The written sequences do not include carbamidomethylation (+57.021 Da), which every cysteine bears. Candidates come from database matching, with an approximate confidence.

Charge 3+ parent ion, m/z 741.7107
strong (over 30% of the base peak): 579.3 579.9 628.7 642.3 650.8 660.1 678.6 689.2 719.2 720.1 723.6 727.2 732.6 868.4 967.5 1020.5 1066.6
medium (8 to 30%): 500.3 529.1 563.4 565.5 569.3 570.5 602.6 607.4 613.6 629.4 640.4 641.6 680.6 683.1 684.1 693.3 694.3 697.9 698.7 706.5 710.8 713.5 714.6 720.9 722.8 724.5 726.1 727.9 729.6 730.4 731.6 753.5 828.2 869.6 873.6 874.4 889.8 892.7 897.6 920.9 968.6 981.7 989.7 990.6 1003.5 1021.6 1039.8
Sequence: [Carbamyl]-DGTGVRDYIHVVDLAEGHVK
Confidence: weak
Observed mass: 2222.110 Da
Ions assigned: 569.3 y5, 640.4 y6, 753.5 y7, 868.4 y8, 967.5 y9, 1066.6 y10, 602.6 y11 2+, 689.2 y19 3+, 1020.5 b9, 579.3 b10 2+, 628.7 b11 2+, 678.6 b12 2+, 828.2 b15 2+, 892.7 b16 2+, 920.9 b17 2+, 989.7 b18 2+, 660.1 b18 3+, 1003.5 b9-NH3, 968.6 y9 13C, 1021.6 b9 13C

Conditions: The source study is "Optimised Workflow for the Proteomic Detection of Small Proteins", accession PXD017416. The biological material was derived from Bacillus subtilis subsp. subtilis str. 168. Sample conditions: strain: 168 trp+; material: cells; extract: Lys-C digest; method: LTQ Orbitrap Elite, CID. MS2 fragmentation method: CID. Expect fragment mass errors of up to 0.5 m/z.